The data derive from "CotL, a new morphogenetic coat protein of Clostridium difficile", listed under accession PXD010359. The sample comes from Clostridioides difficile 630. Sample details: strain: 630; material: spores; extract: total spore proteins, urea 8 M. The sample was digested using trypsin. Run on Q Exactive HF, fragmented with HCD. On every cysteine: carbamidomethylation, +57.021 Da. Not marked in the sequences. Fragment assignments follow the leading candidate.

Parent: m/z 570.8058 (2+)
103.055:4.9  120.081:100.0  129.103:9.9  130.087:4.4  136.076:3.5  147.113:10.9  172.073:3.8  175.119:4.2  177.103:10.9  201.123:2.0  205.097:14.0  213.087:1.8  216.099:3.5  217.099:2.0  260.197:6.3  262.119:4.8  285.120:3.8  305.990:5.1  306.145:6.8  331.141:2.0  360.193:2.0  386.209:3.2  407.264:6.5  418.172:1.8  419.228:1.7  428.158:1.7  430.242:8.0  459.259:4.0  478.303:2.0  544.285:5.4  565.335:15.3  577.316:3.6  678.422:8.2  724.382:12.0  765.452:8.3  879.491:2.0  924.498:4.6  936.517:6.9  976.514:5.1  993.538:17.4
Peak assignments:
147.113 y1+ +K
260.197 y2+ +I
407.264 y3+ +F
478.303 y4+ +A
565.335 y5+ +S
678.422 y6+ +I
765.452 y7+ +S
879.491 y8+ +N
936.517 y9+ +G
993.538 y10+ +G
205.097 b2+ +FG
262.119 b3+ +G
129.103 y1-H2O+
130.087 y1-NH3+
976.514 y10-NH3+
177.103 a2+
172.073 int(GN)
201.123 int(SI)
306.145 int(SAF)
419.228 int(ISAF)
120.081 F immonium
Candidate: FGGNSISAFIK (prob. 99%)
Precursor mass error: -0.4 ppm
Explained intensity: 76%
Backbone bonds with an ion: 10 of 10
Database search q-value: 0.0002
From protein: Bifunctional carbon monoxide dehydrogenase/acetyl-CoA synthase, delta subunit (CD630_07260, Q189S0)
Neutral mass: 1139.597 Da